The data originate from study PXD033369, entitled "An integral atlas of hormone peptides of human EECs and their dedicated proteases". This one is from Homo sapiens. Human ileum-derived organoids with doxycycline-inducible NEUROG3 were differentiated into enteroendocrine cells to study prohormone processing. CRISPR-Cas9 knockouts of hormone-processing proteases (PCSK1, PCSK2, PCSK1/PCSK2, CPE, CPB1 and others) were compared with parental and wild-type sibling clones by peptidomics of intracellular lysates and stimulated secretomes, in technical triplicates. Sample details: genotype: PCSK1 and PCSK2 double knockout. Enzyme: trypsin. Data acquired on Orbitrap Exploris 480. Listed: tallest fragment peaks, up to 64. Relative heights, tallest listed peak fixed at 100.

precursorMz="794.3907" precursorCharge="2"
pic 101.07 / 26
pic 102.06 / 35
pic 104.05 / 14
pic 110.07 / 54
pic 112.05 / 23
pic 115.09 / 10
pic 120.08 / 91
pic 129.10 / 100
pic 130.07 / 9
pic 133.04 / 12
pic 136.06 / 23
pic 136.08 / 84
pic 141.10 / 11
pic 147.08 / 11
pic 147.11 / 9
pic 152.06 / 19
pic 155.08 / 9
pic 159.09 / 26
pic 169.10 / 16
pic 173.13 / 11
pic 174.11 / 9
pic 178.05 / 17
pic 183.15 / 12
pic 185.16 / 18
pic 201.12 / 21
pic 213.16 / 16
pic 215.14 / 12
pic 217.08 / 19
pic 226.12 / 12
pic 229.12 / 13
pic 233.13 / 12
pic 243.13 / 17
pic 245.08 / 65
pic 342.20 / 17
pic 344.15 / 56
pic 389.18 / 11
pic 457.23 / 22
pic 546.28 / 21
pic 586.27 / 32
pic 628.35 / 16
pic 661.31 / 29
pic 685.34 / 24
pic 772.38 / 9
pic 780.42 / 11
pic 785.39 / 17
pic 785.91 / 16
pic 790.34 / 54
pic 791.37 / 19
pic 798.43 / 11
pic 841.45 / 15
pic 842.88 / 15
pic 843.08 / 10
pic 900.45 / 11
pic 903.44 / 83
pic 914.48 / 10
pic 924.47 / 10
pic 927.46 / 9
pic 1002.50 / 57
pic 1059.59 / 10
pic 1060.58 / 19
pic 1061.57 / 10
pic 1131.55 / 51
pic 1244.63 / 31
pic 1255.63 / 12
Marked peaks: 546.28 (y4), 661.31 (y5 +D), 790.34 (y6 +E), 903.44 (y7 +L), 1002.50 (y8 +V), 1131.55 (y9 +E), 1244.63 (y10 +L), 245.08 (b2 +DE), 344.15 (b3 +V), 457.23 (b4 +L), 586.27 (b5 +E), 685.34 (b6 +V), 798.43 (b7 +L), 1255.63 (b11), 780.42 (b7-H2O), 217.08 (a2), 185.16 (internal VL-CO), 201.12 (internal EV-CO), 213.16 (internal VL), 215.14 (internal LE-CO), 229.12 (internal EV), 243.13 (internal LE), 342.20 (internal EVL), 101.07 (immonium Q), 102.06 (immonium E), 159.09 (immonium W)
Call: DEVLEVLEDGRQW
Match confidence: 0.99
Molecular formula: C69H106N18O25
Monoisotopic mass: 1586.7577 Da
Precursor error: +5.8 ppm
Explained intensity: 50%
Bond coverage: 9 of 12
Protein: Epidermal growth factor receptor kinase substrate 8-like protein 2 (EPS8L2, Q9H6S3)
Protein's organism: Homo sapiens
Observed mass: 1586.767 Da
Cleavage: one end was not made by the enzyme
Order not fixed by the main ion series: D1-E2, G10-R11, Q12-W13